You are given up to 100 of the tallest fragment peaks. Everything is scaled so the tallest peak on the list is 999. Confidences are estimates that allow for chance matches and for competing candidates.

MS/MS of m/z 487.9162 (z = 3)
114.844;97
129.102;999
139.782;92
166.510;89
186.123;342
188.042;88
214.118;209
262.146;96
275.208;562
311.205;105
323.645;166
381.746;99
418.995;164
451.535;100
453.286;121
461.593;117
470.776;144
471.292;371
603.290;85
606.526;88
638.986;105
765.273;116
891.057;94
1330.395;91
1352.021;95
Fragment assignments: nothing assigned
Peptide candidates: no peptide assigned
Precursor neutral mass: 1460.727 Da

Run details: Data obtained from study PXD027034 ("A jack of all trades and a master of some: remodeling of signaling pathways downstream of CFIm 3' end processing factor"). Source organism: Homo sapiens. The sample: material: cultured cells (cell line). The measurements were made on Q Exactive HF.